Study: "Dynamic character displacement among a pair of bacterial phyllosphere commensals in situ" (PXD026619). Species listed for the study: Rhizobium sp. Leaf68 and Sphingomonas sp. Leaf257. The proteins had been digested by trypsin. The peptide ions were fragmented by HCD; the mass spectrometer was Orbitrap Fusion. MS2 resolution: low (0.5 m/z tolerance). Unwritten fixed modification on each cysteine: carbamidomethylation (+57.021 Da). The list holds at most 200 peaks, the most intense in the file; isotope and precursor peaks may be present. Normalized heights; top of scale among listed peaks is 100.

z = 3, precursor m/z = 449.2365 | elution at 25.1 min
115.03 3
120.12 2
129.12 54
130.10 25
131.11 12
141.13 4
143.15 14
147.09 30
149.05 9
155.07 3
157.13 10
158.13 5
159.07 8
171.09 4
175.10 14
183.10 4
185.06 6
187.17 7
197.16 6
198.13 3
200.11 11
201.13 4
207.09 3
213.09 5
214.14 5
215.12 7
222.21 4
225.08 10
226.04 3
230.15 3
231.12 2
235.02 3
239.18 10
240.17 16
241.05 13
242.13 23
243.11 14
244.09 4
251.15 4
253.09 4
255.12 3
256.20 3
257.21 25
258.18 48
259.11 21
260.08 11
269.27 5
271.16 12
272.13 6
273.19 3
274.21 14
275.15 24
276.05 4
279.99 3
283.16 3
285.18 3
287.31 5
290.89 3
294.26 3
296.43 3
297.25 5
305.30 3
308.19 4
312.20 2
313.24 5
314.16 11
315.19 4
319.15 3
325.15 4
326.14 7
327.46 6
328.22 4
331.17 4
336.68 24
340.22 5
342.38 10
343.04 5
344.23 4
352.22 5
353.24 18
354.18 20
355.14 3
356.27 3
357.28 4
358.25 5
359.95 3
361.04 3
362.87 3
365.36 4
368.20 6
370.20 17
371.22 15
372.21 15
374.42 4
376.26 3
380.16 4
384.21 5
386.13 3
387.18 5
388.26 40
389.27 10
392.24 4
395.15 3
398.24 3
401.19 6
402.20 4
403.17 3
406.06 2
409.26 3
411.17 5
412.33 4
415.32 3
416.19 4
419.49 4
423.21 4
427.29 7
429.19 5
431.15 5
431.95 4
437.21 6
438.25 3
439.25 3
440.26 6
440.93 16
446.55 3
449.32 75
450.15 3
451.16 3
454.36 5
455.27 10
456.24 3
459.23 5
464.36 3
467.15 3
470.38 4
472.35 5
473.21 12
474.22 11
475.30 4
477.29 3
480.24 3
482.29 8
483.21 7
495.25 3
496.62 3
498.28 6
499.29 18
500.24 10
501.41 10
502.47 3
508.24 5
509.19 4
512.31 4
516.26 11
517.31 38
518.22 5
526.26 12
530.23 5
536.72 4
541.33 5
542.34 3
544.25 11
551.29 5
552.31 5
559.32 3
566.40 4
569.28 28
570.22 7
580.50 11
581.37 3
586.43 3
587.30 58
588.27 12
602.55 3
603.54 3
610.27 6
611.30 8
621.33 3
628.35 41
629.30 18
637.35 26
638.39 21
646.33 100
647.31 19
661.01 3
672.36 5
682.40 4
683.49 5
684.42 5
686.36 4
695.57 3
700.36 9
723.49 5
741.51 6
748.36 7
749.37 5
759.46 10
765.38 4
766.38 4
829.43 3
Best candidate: AKSADGGIEELQK (confident, 99%)
Chemical formula: C56H96N16O22
Precursor error: -0.6 ppm
Share of listed intensity explained: 34%
Observed mass: 1344.688 Da
Stretches of unproven order: A1-K2, S3-D5
Peak labels:
  129.12 y1-H2O
  147.09 y1
  200.11 b2
  258.18 y2-NH3
  275.15 y2
  370.20 y3-H2O
  388.26 y3
  389.27 y3+i
  455.27 b5-H2O
  473.21 b5
  499.29 y4-H2O
  517.31 y4
  518.22 y4+i
  569.28 b7-H2O
  587.30 b7
  588.27 b7+i
  628.35 y5-H2O
  646.33 y5
  647.31 y5+i
  700.36 b8
  759.46 y6
  829.43 b9